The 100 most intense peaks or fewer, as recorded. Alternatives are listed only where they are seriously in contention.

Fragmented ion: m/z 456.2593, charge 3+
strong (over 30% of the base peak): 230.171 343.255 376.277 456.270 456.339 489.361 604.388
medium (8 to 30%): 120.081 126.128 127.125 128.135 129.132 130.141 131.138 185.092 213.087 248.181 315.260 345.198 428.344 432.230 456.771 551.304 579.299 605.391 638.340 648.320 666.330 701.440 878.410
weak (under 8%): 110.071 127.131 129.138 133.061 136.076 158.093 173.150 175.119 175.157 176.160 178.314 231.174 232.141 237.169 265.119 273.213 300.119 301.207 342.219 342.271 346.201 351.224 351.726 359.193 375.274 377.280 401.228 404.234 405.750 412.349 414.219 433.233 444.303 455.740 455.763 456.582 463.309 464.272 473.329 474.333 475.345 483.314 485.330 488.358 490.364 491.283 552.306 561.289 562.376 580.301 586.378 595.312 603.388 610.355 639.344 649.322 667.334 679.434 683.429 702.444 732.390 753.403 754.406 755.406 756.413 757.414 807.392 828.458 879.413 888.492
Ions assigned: 376.277 (y1); 230.171 (intact tag); 489.361 (y2); 604.388 (y3); 345.198 (b1); 579.299 (b3); 666.330 (b4); 127.125 (tag reporter); 213.087 (int(PD)); 432.230 (b2); 131.138 (tag reporter); 126.128 (tag reporter); 638.340 (a4); 130.141 (tag reporter); 128.135 (tag reporter); 129.132 (tag reporter); 551.304 (a3); 120.081 (immonium F); 701.440 (y4); 648.320 (b4-H2O); 605.391 (y3 isotope); 878.410 (b6); 185.092 (int(SP)); 490.364 (y2 isotope); 351.224 (y4^2); 377.280 (y1 isotope); 667.334 (b4 isotope); 580.301 (b3 isotope); 639.344 (a4 isotope); 879.413 (b6 isotope); 702.444 (y4 isotope); 586.378 (y3-H2O); 649.322 (b4-H2O isotope); 552.306 (a3 isotope); 346.201 (b1 isotope); 433.233 (b2 isotope); 351.726 (y4^2 isotope); 342.219 (y4-H2O^2); 414.219 (b2-H2O); 683.429 (y4-H2O); 561.289 (b3-H2O); 129.138 (tag reporter); 127.131 (tag reporter); 300.119 (int(SPD)); 404.234 (a2); 231.174 (intact tag isotope)
Best candidate: (tmt)-N(deam)SFSPDLK(tmt)
ID confidence: confident
Could also be: none found
Mods: a TMT 6/10/11-plex tag on the N-terminus, deamidation on N1 and a TMT 6/10/11-plex tag on K8
Elemental formula: C56[13C]8H101N11[15N]2O19
Theoretical neutral mass: 1365.7546 Da
Precursor mass error: +1.1 ppm
Backbone bonds with an ion: 7 of 7
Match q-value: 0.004
Order not fixed by the main ion series: none

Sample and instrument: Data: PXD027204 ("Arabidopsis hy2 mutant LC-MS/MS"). The sample was prepared from Arabidopsis thaliana. Sample conditions: strain: Col-4; material: seedlings; genotype: wild type; medium: half-strength Murashige and Skoog, 1% sucrose, agar; fraction: 5. Peptides were generated by digestion with trypsin. Instrument: Orbitrap Fusion Lumos, HCD.